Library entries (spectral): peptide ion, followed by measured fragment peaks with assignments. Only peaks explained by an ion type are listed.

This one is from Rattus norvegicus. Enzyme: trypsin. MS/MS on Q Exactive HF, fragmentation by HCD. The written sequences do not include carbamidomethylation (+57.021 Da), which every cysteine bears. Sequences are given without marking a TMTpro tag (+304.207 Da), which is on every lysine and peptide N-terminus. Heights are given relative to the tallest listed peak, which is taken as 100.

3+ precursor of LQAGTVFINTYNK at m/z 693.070
120.081	100	imm(F)
136.076	28	imm(Y)
188.103	5	NT-CO internal
198.087	8	NT-H2O internal
216.098	14	NT internal
228.134	6	IN internal
233.165	19	FI-CO internal
261.160	6	FI internal
305.214	44	intact tag
375.203	5	FIN internal
390.303	10	a1
418.298	47	b1
451.320	62	y1
518.362	5	a2
546.357	60	b2
548.337	11	y2-NH3
565.363	62	y2
617.395	27	b3
674.416	32	b4
728.427	22	y3
747.469	13	a5
757.453	70	b5-H2O
775.464	72	b5
829.474	8	y4
846.537	10	a6
856.521	20	b6-H2O
874.532	47	b6
926.490	7	y5-NH3
943.518	9	y5
993.605	5	a7
1021.601	23	b7
Posterior probability: 99%

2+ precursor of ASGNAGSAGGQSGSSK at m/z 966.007
243.109	7	GNA internal
305.214	68	intact tag
348.256	55	a1
376.251	100	b1
435.289	11	a2
451.320	40	y1
463.284	37	b2
520.305	18	b3
538.352	47	y2
606.352	17	a4
625.383	21	y3
634.347	76	b4
677.391	15	a5
682.405	38	y4
705.384	44	b5
726.355	8	y14-NH3++
762.405	32	b6
769.438	42	y5
821.442	18	a7
831.428	8	b7-H2O
849.437	29	b7
892.479	10	a8
920.471	12	b8
957.494	10	parent-NH3++
977.492	11	b9
1011.537	37	y8
1034.515	18	b10
1082.574	21	y9
1145.554	7	b11-NH3
1162.575	16	b11
1226.626	17	y11
Posterior probability: 99%

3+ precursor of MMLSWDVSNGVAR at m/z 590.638
158.092	16	y1-NH3
159.092	100	imm(W)
175.119	83	y1
183.113	8	LS-H2O internal
187.108	12	VS internal
201.123	8	LS internal
229.129	9	y2-NH3
246.124	13	SW-CO internal
246.156	8	y2
259.103	14	SNG internal
274.118	9	SW internal
302.113	10	WD internal
305.214	28	intact tag
358.172	6	VSNG internal
402.246	13	y4
408.260	15	a1
436.255	74	b1
499.262	6	y5-NH3
516.289	14	y5
539.301	10	a2
567.295	76	b2
603.321	56	y6
652.384	7	a3
680.379	31	b3
702.389	35	y7
749.401	16	b4-H2O
767.412	20	b4
817.416	33	y8
1068.517	6	b6
Posterior probability: 99%

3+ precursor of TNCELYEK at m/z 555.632
136.076	100	imm(Y)
290.080	5	CE internal
305.214	29	intact tag
406.262	28	b1
420.241	16	y4-NH3++
451.320	68	y1
502.295	5	b2-H2O
520.305	45	b2
562.352	9	y2-H2O
580.362	43	y2
652.341	14	a3
680.336	29	b3
743.425	19	y3
781.383	20	a4
809.378	54	b4
894.468	6	a5
922.462	9	b5
Posterior probability: 99%

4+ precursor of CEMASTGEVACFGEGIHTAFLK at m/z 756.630
120.081	20	imm(F)
141.066	6	AS-H2O internal
159.077	13	AS internal
187.071	19	GE internal
232.075	8	AC internal
239.114	11	HT internal
244.093	5	GEG internal
280.111	10	CF-CO internal
286.140	6	GEV internal
288.119	10	TGE internal
305.214	12	intact tag
308.106	4	CF internal
365.128	4	CFG internal
391.161	4	FGEG internal
451.320	55	y1
465.245	22	b1
501.806	10	y6-H2O++
510.812	8	y6++
564.404	27	y2
566.293	10	a2
594.288	100	b2
697.333	11	a3
711.473	24	y3
725.328	64	b3
762.431	5	y11++
768.370	7	a4
782.510	26	y4
796.365	52	b4
842.445	5	y12++
865.387	18	b5-H2O
883.398	18	b5
883.557	20	y5
966.435	5	b6-H2O
984.446	5	b6
1020.617	14	y6
1041.467	6	b7
1170.509	17	b8
Posterior probability: 99%

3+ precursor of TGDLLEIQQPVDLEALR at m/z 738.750
158.093	7	y1-NH3
169.134	21	PV-CO internal
175.119	33	y1
197.129	17	PV internal
201.123	8	DL-CO internal
215.139	8	LE-CO internal
225.123	6	LE-H2O internal
229.118	7	DL internal
242.150	9	IQ internal
243.134	10	LE internal
257.125	7	QQ internal
271.176	6	y2-NH3
288.203	4	y2
305.214	17	intact tag
312.155	34	PVD internal
314.171	5	LEA internal
358.161	4	DLE internal
359.240	20	y3
406.262	11	b1
425.240	5	PVDL internal
488.283	6	y4
554.281	4	PVDLE internal
578.311	93	b3
601.367	47	y5
625.320	5	PVDLEA internal
663.400	7	a4
691.395	100	b4
716.394	16	y6
776.485	7	a5
804.479	40	b5
815.463	9	y7
905.527	6	a6
912.515	67	y8
933.522	51	b6
1023.548	12	y9-NH3
1040.575	6	y9
1046.606	5	b7
1151.608	6	y10-NH3
1168.633	4	y10
Posterior probability: 99%